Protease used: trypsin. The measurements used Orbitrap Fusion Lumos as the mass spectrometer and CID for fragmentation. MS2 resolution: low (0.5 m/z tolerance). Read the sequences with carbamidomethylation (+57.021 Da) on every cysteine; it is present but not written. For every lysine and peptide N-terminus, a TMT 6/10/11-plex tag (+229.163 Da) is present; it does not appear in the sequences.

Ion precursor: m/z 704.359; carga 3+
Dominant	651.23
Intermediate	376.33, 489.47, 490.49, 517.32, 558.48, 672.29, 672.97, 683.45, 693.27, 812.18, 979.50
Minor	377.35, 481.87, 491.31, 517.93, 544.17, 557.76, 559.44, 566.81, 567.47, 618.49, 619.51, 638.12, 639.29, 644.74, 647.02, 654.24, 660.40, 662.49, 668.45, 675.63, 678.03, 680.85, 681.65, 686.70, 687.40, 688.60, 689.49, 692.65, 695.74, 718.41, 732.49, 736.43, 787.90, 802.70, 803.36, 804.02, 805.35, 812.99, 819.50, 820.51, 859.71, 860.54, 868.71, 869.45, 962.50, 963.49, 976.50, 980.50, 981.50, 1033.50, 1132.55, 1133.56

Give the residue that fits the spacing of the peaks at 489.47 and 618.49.
The gap comes to 129.02. The residue that fits is glutamate (E), residue mass 129.04.

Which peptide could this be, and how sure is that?
AGTVCSGNGVCSNELK
Probability: 0.99

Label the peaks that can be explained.
y1+ 376.33, y1+ 13C 377.35, y2+ 489.47, b9++ 517.32, b4+ 558.48, b4+ 13C 559.44, b10++ 566.81, y3+ 618.49, y3+ 13C 619.51, b5+ 718.41, y4+ 732.49, b6+ 805.35, b14++ 812.18, y5+ 819.50, y5+ 13C 820.51, b15++ or y14-H2O++ 868.71, y6-NH3+ 962.50, y6-NH3+ 13C 963.49, b8+ 976.50, y6+ 979.50, y6+ 13C 980.50, b9+ 1033.50, b10+ 1132.55, b10+ 13C 1133.56